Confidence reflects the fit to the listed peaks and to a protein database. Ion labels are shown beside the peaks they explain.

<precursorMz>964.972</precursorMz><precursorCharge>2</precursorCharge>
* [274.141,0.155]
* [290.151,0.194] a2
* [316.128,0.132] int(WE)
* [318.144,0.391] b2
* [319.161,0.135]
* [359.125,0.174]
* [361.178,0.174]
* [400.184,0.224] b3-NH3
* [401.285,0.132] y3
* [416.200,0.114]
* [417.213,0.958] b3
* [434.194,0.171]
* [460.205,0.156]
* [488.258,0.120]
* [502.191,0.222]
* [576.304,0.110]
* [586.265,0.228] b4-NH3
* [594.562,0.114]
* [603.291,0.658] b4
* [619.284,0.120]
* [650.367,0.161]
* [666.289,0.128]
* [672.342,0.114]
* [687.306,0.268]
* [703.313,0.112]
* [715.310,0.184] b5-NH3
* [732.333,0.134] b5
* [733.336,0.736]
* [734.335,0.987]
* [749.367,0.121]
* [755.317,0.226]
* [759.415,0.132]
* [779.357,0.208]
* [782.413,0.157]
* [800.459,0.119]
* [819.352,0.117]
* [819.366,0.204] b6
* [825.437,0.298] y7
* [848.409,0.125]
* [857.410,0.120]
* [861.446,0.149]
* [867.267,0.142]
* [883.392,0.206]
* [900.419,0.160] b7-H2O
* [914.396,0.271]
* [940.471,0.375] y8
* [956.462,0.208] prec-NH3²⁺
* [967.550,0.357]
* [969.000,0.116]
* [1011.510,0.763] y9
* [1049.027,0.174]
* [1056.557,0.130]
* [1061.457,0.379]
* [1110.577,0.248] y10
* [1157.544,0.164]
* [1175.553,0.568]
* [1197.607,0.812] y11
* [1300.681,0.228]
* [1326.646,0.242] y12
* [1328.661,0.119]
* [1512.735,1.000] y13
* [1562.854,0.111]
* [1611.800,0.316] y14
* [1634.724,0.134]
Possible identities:
* (+26)-QYVWESVADSSSYLIR, probability 90%
Matched intensity: 47%
Backbone bonds with an ion: 9 of 15
Measured neutral mass: 1927.929 Da
Order not shown by the fragments: Q1-Y2, S10-Y13, L14-R16

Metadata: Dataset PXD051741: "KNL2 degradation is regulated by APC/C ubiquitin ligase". The origin of the sample is Arabidopsis thaliana. Conditions of this sample: extract: IgG bead affinity purification, in-gel tryptic digest. The protease here was trypsin. These spectra were measured on maXis.